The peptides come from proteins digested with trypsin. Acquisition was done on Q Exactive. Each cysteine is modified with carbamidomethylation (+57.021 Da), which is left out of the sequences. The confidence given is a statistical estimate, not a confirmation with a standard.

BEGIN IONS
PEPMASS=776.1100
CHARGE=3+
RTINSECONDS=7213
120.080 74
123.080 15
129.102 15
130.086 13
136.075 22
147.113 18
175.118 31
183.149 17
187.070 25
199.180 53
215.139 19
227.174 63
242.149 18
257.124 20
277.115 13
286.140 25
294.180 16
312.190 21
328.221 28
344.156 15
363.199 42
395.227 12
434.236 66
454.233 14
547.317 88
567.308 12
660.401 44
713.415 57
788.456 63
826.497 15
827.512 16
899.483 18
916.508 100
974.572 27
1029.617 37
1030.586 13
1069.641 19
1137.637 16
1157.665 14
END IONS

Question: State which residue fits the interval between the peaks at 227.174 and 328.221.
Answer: It works out to 101.047, which fits threonine (T) (residue mass 101.048).

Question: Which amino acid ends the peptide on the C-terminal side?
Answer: Residue: arginine (R).

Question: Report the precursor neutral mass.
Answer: 2325.308 Da, which is the difference m/z − 1.00728 multiplied by 3.

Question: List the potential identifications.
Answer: LLTPITTLTSQQIQQILASTR
Chance of being right: 90%
Could also be: none found

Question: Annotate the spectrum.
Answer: y1 at 175.12; a2 at 199.18; int. LT at 215.14; b2 at 227.17; int. QI at 242.15; int. QQ at 257.12; int. LTP-18 at 294.18; int. LTP at 312.19; b3 at 328.22; int. SQQ at 344.16; y3 at 363.20; y4 at 434.24; y5 at 547.32; y6 at 660.40; y7 at 788.46; y8-17 at 899.48; y8 at 916.51; y9 at 1029.62; y10 at 1157.67